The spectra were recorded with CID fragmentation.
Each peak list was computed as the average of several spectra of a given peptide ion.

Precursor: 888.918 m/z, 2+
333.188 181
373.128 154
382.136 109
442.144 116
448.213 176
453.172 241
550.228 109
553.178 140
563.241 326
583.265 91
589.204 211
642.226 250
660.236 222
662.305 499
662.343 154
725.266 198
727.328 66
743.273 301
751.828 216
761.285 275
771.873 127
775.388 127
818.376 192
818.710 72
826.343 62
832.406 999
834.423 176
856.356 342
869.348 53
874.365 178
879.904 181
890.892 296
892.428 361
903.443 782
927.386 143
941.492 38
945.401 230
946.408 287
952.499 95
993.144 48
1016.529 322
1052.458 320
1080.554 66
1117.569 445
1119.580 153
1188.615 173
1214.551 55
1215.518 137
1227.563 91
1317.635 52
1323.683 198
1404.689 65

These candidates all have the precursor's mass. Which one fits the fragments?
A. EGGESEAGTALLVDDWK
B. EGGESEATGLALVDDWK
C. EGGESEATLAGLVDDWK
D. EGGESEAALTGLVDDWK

Selected: C, EGGESEATLAGLVDDWK. Tally of matched b and y ions: 13 for A, 15 for B, 18 for C and 15 for D.

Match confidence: 99%
What each peak is:
mz,ion
832.406,y7
903.443,y8
662.305,y5
1117.569,y10
856.356,b9-H2O
563.241,y4
1016.529,y9
743.273,b8-H2O
761.285,b8
642.226,b7-H2O
945.401,b10
660.236,b7
589.204,b6
333.188,y2
879.904,parent-H2O^2+
874.365,b9
448.213,y3
1188.615,y11
373.128,b4
927.386,b10-H2O
775.388,y6
442.144,b5-H2O
1404.689,y13
1317.635,y12